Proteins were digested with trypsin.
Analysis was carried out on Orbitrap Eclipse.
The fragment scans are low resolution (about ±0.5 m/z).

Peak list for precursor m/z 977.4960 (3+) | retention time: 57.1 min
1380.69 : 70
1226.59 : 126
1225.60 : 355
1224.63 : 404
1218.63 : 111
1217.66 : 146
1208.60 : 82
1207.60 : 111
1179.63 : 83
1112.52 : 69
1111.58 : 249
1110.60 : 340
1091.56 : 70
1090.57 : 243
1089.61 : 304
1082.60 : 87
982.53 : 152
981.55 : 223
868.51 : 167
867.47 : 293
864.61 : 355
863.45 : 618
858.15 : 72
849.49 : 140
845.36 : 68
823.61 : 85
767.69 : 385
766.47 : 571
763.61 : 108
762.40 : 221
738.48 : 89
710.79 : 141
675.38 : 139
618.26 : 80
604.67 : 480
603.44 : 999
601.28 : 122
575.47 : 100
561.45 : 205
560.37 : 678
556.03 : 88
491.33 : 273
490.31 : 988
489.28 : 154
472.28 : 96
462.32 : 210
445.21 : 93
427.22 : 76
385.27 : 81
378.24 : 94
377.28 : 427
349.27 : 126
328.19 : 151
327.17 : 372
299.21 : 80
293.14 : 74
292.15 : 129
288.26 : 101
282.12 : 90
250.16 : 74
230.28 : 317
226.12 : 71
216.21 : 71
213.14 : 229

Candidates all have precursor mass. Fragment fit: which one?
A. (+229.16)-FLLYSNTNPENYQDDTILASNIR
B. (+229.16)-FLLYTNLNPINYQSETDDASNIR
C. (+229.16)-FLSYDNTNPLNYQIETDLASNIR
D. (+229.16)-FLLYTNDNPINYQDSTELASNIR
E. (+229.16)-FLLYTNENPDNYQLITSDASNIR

Option E: (+229.16)-FLLYTNENPDNYQLITSDASNIR.

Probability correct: 99%
Fragment matches:
ion	m/z
b3	603.44
b2	490.31
y5	560.37
y8	863.45
b4	766.47
b1	377.28
b8	1224.63
y8 isotope	864.61
b8 isotope	1225.60
b7	1110.60
y10	1089.61
b5	867.47
b2 isotope	491.33
b7 isotope	1111.58
y10 isotope	1090.57
b6	981.55
y7	762.40
a2	462.32
y5 isotope	561.45
b5 isotope	868.51
y4	489.28
b6 isotope	982.53
y11	1217.66
b5-H2O	849.49
y6	675.38
a1	349.27
b8-NH3	1207.60
y11 isotope	1218.63
y2	288.26
a3	575.47
b2-H2O or y4-NH3	472.28
b1 isotope	378.24
a4	738.48
b7++	556.03
a7	1082.60
b8-NH3 isotope	1208.60
y3-NH3	385.27
y12	1380.69